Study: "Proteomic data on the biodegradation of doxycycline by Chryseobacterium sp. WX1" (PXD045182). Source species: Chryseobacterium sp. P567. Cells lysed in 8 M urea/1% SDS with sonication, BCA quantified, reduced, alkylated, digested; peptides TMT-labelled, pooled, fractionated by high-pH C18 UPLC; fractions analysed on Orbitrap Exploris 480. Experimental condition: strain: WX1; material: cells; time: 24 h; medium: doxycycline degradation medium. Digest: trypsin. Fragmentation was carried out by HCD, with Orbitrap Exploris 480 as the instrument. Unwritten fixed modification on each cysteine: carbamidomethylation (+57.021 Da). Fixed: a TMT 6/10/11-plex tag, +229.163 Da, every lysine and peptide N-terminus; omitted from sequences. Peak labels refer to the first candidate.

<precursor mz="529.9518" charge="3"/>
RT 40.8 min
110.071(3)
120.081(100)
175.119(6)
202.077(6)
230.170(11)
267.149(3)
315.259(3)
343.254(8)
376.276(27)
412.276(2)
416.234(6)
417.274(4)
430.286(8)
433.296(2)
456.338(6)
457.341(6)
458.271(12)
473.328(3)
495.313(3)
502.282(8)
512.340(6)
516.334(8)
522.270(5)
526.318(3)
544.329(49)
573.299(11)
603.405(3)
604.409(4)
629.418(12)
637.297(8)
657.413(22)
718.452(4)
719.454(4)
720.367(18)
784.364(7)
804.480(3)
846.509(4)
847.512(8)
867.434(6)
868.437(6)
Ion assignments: 120.081 is imm(F) | 544.329 is b3 | 657.413 is b4 | 720.367 is y6-CH4SO | 629.418 is a4 | 458.271 is y4-CH4SO | 230.170 is tag ion | 573.299 is y5-CH4SO | 516.334 is a3 | 430.286 is b2 | 637.297 is y5 | 343.254 is b1 | 784.364 is y6 | 868.437 is y7-CH4SO isotope | 867.434 is y7-CH4SO | 175.119 is y1 | 522.270 is y4 | 526.318 is b3-H2O | 804.480 is b5 | 315.259 is a1 | 412.276 is b2-H2O
Plausible peptides:
- ISNIFFDSM[+15.9949]LR, probability 0.99
Mods: oxidation on M9; Elemental formula: C69[13C]4H115N16[15N]O20S; Calculated mass: 1586.8330 Da; Cleavages seen: 8 of 10; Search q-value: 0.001; Neutral mass: 1586.834 Da; Residues the ladder does not order: S8-L10